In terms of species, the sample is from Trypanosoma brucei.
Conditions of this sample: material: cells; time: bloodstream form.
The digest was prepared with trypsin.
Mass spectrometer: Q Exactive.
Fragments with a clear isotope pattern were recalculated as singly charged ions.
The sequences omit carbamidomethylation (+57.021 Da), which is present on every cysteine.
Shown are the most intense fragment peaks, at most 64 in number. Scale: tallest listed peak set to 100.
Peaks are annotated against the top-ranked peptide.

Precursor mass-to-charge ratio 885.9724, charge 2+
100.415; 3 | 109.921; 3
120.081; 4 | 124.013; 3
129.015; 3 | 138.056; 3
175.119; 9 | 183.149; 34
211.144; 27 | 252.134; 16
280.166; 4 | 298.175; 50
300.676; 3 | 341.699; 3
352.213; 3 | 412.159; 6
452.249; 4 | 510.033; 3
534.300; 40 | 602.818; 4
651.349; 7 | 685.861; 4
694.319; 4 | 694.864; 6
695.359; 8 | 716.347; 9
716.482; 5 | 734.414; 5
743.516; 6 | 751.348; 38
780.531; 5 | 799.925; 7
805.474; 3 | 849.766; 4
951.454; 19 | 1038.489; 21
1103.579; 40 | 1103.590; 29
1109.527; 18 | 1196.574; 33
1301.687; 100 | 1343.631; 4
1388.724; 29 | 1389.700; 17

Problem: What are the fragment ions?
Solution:
175.119 → y1 +R
534.300 → y4 +PYV
734.414 → y6 +TV
1103.579 → y10
602.818 → y11^2 +T
1301.687 → y12 +P
651.349 → y12^2
1388.724 → y13 +S
694.864 → y13^2
799.925 → y15^2 +PI
685.861 → y13-H2O^2
252.134 → b3-H2O
452.249 → b5-H2O
183.149 → int PI-CO
211.144 → int PI
280.166 → int PIS-H2O
298.175 → int PIS

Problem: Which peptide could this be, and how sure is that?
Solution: ATPISPTPSNATVPYVR, 99%

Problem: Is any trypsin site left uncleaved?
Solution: It has none.

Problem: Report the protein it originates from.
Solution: Uncharacterized protein (Tb03.30P12.140, Q57ZE9), residues 1075 to 1091.

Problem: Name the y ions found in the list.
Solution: y1, y4, y6, y10, y11, y12, y13 and y15.